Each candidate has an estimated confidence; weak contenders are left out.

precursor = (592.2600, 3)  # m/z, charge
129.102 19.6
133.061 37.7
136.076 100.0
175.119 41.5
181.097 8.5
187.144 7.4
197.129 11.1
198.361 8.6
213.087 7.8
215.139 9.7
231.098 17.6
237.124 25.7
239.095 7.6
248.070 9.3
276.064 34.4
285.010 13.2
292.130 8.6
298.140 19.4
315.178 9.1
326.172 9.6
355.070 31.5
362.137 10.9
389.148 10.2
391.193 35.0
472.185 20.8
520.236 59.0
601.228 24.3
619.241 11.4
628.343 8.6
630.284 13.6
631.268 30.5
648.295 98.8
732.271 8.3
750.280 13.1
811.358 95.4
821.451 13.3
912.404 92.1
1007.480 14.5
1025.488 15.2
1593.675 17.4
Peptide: DC(cam)LTEMLTYQESER (very strong)
Modifications: carbamidomethylation on C2
Monoisotopic mass: 1773.7550 Da
Error: +1.8 ppm
Intensity explained: 78%
Protein match: Coatomer subunit beta (A0A3Q0KKR9)
Protein's organism: Schistosoma mansoni
Neutral mass: 1773.758 Da
Order not fixed by the main ion series: D1-C2, T4-E5, S12-E13
Fragment assignments: Imm-Y 136.076 | y(1) 175.119 | internal-LT-CO 187.144 | internal-LT-H2O 197.129 | internal-TE-H2O 213.087 | internal-LT 215.139 | internal-TE 231.098 | a(2) 248.070 | b(2) 276.064 | internal-YQ 292.130 | internal-TEM 362.137 | b(3) 389.148 | y(3) 391.193 | b(4)-H2O 472.185 | y(4) 520.236 | b(5)-H2O 601.228 | b(5) 619.241 | y(5)-H2O 630.284 | y(5)-NH3 631.268 | y(5) 648.295 | b(6)-H2O 732.271 | b(6) 750.280 | y(6) 811.358 | y(7) 912.404 | y(8)-H2O 1007.480 | y(8) 1025.488

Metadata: The sample derives from Schistosoma mansoni. Sample conditions: material: esophageal fragment; time: adult, 45 days after mouse infection. The proteins underwent trypsin digestion.